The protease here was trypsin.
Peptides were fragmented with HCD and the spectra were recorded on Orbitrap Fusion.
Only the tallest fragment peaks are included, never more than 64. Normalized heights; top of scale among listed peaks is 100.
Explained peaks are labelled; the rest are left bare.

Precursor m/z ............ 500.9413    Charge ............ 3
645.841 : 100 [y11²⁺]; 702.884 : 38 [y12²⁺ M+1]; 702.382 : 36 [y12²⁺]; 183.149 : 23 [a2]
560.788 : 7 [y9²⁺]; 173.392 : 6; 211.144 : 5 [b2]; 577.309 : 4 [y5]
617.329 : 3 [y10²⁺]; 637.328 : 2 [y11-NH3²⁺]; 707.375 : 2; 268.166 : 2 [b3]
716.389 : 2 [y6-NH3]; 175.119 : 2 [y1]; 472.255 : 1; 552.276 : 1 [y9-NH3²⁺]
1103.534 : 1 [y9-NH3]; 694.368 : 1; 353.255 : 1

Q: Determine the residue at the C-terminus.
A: R, arginine.

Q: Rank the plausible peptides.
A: PIGINC(cam)IRPFGTR
Confidence: confident

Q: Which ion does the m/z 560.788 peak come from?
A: The peak at m/z 560.788 is assigned to y9²⁺, which represents the last 9 residues (NCIRPFGTR), charge 2+.

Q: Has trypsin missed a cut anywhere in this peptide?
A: No.